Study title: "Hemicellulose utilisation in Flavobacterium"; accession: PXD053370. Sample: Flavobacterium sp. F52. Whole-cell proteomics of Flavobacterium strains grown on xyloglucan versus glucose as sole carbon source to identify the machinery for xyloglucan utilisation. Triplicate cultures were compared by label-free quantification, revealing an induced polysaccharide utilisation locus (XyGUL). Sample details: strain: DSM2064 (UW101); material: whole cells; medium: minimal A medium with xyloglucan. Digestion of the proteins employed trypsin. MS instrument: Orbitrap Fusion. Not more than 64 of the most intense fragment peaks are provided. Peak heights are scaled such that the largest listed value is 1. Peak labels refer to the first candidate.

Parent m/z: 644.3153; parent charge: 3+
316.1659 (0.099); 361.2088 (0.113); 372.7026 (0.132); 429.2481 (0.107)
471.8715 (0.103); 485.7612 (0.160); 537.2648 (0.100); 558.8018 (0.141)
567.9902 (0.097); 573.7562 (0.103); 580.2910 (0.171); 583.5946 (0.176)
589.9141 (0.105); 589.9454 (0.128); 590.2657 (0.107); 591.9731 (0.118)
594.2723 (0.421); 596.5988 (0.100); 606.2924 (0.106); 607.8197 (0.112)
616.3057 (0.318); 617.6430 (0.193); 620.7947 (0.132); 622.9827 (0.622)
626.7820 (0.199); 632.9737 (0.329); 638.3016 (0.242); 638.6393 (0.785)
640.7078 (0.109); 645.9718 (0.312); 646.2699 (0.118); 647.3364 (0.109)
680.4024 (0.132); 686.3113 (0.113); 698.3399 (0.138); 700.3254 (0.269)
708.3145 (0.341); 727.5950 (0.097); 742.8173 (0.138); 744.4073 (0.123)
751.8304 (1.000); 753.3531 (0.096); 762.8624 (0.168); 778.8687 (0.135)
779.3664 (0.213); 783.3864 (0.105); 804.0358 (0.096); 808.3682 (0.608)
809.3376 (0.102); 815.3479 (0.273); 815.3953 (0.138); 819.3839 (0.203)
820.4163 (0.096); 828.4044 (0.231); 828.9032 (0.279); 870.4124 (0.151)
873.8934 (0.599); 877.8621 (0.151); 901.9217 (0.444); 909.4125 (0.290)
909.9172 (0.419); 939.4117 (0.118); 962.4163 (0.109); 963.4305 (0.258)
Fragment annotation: 537.2648 [y(4)]; 700.3254 [y(5) +Y]; 815.3479 [y(6) +D]; 962.4163 [y(7) +F]; 594.2723 [y(9)^2 +PQ]; 686.3113 [y(11)^2 +PS]; 778.8687 [y(13)^2 +GK]; 828.4044 [y(14)^2 +V]; 901.9217 [y(15)^2 +M[+15.9949]]; 744.4073 [b(7)]; 372.7026 [b(7)^2]; 558.8018 [b(10)^2 +PQF]; 616.3057 [b(11)^2 +D]; 819.3839 [b(14)^2 +YEN]; 680.4024 [b(7)-CH4SO]; 753.3531 [b(13)-H2O^2]; 622.9827 [p-CH4SO^3]; 638.3016 [p-H2O^3]; 638.6393 [p-NH3^3]; 779.3664 [y(13)^2 M+1]; 828.9032 [y(14)^2 M+1]
Peptide: KM[+15.9949]VGKPSPQFDYENFK
Reliability: 99%
Other contenders: none close
Calculated mass: 1929.9295 Da
Precursor mass error: -2.8 ppm
Bond coverage: 10 of 15
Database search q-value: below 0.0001